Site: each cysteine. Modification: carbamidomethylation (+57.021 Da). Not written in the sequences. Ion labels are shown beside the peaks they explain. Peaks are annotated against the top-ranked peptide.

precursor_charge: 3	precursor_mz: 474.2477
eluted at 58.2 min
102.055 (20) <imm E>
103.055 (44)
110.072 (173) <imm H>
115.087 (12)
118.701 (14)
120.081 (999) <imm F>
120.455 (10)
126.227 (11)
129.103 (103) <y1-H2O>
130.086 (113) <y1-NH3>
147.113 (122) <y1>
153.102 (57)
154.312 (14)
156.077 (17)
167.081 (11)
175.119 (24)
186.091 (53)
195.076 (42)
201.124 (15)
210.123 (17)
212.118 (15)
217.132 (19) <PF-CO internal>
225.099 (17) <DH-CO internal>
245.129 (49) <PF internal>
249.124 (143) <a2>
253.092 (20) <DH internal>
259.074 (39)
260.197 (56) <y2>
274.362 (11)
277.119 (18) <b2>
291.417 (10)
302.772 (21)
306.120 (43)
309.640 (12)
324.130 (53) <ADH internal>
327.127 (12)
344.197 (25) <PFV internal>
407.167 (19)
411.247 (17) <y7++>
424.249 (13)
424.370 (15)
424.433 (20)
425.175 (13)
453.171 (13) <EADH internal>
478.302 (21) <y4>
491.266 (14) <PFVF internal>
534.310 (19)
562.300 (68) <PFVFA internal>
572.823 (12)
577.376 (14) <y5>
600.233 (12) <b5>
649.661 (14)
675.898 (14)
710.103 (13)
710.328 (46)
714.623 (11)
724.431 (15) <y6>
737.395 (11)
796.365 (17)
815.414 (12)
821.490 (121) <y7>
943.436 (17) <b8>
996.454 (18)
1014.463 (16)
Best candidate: FEADHPFVFAIK
Est. probability: 0.99
Formula: C70H97N15O17
Error: +1.8 ppm
Intensity explained: 74%
Bonds covered: 7 of 11
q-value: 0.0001
Source protein: Serpin, putative (Spn43Ab, Q9U5W8)
Species: Drosophila melanogaster

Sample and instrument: Biological source: Drosophila melanogaster. Sample conditions: material: flight muscle. Proteins were subjected to digestion with trypsin. Fragmentation: HCD; instrument: Q Exactive HF.